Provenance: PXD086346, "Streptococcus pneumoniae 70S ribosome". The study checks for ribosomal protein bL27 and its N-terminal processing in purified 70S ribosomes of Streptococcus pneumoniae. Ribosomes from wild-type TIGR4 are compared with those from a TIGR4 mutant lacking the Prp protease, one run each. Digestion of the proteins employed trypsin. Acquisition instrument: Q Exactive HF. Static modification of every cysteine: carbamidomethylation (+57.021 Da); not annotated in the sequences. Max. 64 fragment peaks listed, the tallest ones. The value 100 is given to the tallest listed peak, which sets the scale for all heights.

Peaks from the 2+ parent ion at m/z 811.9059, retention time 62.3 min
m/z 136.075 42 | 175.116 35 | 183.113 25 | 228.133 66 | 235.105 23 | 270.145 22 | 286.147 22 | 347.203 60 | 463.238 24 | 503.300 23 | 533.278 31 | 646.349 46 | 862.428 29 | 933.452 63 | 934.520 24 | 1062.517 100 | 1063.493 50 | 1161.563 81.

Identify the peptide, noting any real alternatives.
1. AGVAYVEATDIADATR (confident)

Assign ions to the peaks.
175.116 is y1, 347.203 is y3, 533.278 is y5, 646.349 is y6, 933.452 is y9, 1062.517 is y10, 228.133 is b3, 862.428 is b9, 1161.563 is b12, 235.105 is internal AY, 136.075 is immonium Y

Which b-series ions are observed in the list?
b3, b9 and b12.

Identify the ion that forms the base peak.
Peak at m/z 1062.517, assigned y10: the last 10 residues (EATDIADATR), charge 1+.

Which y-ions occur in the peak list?
y1, y3, y5, y6, y9 and y10.

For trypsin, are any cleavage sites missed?
Missed sites: 0.